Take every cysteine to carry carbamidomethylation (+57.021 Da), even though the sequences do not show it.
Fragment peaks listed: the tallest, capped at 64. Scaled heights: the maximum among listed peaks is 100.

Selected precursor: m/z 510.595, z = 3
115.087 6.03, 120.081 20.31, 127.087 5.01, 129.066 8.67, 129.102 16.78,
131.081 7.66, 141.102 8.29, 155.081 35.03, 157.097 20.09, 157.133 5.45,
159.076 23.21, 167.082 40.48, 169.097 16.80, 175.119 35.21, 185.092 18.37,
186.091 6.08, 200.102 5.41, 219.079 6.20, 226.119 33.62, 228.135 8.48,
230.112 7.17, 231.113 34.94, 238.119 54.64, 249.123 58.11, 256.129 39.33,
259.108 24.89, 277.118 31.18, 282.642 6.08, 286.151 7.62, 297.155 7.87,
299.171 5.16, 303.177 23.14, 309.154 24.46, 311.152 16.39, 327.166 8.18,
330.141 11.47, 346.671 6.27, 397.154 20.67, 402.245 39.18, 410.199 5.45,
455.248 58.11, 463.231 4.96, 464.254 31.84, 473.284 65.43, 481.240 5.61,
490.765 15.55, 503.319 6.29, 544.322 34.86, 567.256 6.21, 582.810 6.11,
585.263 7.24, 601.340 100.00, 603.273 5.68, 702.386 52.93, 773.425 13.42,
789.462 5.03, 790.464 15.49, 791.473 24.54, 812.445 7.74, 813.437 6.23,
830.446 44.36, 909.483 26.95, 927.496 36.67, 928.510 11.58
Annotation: y1 +R = 175.12, y2 +Q = 303.18, y3 +V = 402.25, y4 +A = 473.28, y5 +A = 544.32, y6 +G = 601.34, y7 +T = 702.39, y8 +A = 773.43, y9 +G = 830.45, y10 +P = 927.50, y10++ = 464.25, b2 +EF = 277.12, b6 = 603.27, y2-NH3 = 286.15, y10-H2O = 909.48, y10-H2O++ = 455.25, y11-H2O++ = 490.77, y13-H2O++ = 582.81, b2-H2O = 259.11, b3-H2O = 330.14, b6-H2O = 585.26, a2 = 249.12, int. PG-CO = 127.09, int. GA = 129.07, int. SA-CO = 131.08, int. AP-CO = 141.10, int. PG = 155.08, int. PS-CO = 157.10, int. SA = 159.08, int. PS-H2O = 167.08, int. AP = 169.10, int. PS = 185.09, int. GAA = 200.10, int. APG = 226.12, int. VQ = 228.14, int. GAT = 230.11, int. APS-H2O = 238.12, int. APS = 256.13, int. APGA = 297.16, int. AVQ = 299.17, int. APSA = 327.17, int. PSAPG = 410.20, int. PSAPGA = 481.24, Imm-F = 120.08
Top candidate: EFAPSAPGATGAAVQR
Confidence in the match: 99%
PTMs: none; Elemental formula: C66H104N20O22; Calculated monoisotopic mass: 1528.7634 Da; Bond coverage: 11 of 15; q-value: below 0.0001; From protein: Holdfast synthesis protein HfsA (hfsA, A0A0H3CCB5); Position in protein: 383-398; Taxon: Caulobacter vibrioides; Precursor neutral mass: 1528.763 Da

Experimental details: The sample was taken from Caulobacter vibrioides. Sample details: strain: NA1000 derivative; material: cells; extract: anti-FLAG co-immunoprecipitation after formaldehyde crosslinking. Proteolytic enzyme: trypsin. Fragmentation: HCD; instrument: Q Exactive Plus.